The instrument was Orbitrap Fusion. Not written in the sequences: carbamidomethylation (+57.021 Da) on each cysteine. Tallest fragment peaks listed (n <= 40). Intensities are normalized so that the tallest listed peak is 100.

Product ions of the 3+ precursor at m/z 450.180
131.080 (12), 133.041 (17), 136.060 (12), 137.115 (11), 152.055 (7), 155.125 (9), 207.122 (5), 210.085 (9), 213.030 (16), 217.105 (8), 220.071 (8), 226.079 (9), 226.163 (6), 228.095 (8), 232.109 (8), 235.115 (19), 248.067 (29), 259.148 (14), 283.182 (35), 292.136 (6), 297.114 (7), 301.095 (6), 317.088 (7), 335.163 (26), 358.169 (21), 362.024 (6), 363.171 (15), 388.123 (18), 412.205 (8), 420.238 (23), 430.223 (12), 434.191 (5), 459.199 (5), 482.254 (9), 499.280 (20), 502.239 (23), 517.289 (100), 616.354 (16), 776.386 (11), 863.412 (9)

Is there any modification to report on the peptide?
Yes: phosphorylation on S3 and a heavy SILAC label on K12.

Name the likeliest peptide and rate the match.
SCS[Phospho]ASCVPHGAK[Label:13C(6)15N(2)] (95%)

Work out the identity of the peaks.
517.289 [y5] | 283.182 [y3] | 248.067 [b2] | 420.238 [y4] | 502.239 [y10-98^2] | 235.115 [internal PH] | 388.123 [b4-98] | 133.041 [imm(C(cam))] | 616.354 [y6] | 363.171 [internal PHGA] | 259.148 [y5^2] | 776.386 [y7] | 137.115 [y1-18] | 155.125 [y1] | 863.412 [y8] | 220.071 [a2] | 317.088 [b3-98] | 226.163 [y2] | 292.136 [internal PHG] | 207.122 [internal PH-28]

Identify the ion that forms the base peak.
You are looking at y5 at m/z 517.289, which corresponds to the last 5 residues (PHGAK), charge 1+.